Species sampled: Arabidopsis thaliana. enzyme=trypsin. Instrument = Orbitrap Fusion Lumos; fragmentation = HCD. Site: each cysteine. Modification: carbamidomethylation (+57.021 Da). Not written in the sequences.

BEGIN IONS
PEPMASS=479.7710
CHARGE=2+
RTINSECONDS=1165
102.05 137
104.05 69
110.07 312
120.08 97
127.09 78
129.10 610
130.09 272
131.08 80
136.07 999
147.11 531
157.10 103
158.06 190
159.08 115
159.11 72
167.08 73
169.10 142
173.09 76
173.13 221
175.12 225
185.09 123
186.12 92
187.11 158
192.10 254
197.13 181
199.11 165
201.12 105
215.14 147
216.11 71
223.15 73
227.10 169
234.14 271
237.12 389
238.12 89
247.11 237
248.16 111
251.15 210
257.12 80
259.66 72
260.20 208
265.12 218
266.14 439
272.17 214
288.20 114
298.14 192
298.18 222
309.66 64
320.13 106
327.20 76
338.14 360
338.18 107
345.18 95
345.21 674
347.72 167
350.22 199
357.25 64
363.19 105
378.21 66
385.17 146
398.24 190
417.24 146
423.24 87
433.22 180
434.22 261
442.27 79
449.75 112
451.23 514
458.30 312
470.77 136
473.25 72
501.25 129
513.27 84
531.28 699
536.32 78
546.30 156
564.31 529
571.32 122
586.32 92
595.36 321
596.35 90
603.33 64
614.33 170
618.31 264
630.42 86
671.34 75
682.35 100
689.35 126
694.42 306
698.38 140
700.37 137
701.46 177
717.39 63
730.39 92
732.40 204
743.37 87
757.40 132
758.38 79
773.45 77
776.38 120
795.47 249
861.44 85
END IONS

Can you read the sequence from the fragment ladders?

With a charge of 2+, the precursor at m/z 479.7710 amounts to 957.527 Da as a neutral molecule.

The y ions, taken from the C-terminus, build up from water plus a proton (19.018):
y1 147.11: +128.09 = K
y2 248.16: +101.05 = T
y3 345.21: +97.05 = P
y4 458.30: +113.09 = L/I
y5 595.36: +137.06 = H
y6 694.42: +99.06 = V
y7 795.47: +101.05 = T
Whole peptide (MH+) minus the last y ion: 163.06 = Y

The b series goes from the N-terminus, and its starting value is a proton (1.007):
b2 265.12: +264.11 = a mass that would fit T + Y
b4 501.25: +236.13 = a mass that would fit H + V
b5 614.33: +113.08 = L/I
(MH+ - H2O) less the final b ion: 326.19 = residues left unassigned

This spectrum was matched to YTVHLPTK, which has a computed mass of 957.528 Da. Telling L from I takes more than these masses.

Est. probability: 0.99
Assigned peaks: 136.07 = imm Y | 345.21 = y3 | 129.10 = y1-H2O | 147.11 = y1 | 237.12 = a2 | 595.36 = y5 | 110.07 = imm H | 458.30 = y4 | 694.42 = y6 | 130.09 = y1-NH3 | 795.47 = y7 | 247.11 = b2-H2O | 298.18 = y5++ | 265.12 = b2 | 350.22 = int VHL | 398.24 = y7++ | 614.33 = b5 | 347.72 = y6++ | 470.77 = parent-H2O++ | 501.25 = b4 | 248.16 = y2 | 338.18 = int TVH | 327.20 = y3-H2O | 473.25 = a4